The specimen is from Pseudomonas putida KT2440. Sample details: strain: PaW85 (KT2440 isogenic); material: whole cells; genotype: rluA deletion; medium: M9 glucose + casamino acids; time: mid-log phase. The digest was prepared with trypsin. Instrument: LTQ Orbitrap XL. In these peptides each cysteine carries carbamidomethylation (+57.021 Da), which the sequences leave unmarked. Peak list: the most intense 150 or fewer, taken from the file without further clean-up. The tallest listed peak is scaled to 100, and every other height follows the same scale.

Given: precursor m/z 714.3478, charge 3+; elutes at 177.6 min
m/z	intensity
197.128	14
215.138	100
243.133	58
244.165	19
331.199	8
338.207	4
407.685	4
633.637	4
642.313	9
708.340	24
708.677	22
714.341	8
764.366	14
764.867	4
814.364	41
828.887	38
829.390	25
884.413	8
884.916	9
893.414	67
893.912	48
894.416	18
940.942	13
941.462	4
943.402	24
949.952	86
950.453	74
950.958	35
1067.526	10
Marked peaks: a2 215.138, b2 243.133, y2 244.165, y3 331.199, b3-H2O 338.207, y8++ 407.685, y17+++ 633.637, y6 642.313, precursor-H2O+++ 708.340, precursor-H2O+++ isotope 708.677, precursor+++ 714.341, y14++ 764.366, y14++ isotope 764.867, y8 814.364, y15++ 828.887, y15++ isotope 829.390, y16-H2O++ 884.413, y16-H2O++ isotope 884.916, y16++ 893.414, y16++ isotope 893.912, y16++ 2nd isotope 894.416, b17-NH3++ 940.942, y9 943.402, y17++ 949.952, y17++ isotope 950.453, y17++ 2nd isotope 950.958, b9-H2O 1067.526
Possible peptides:
* ELLEELRDSLEGDSSHSPK (99%)
Modified residues: none | Monoisotopic mass: 2140.0284 Da | Error: -3.2 ppm | Share of listed intensity explained: 98% | Protein: Chaperone protein DnaJ (dnaJ, Q88DU3) | Organism: Pseudomonas putida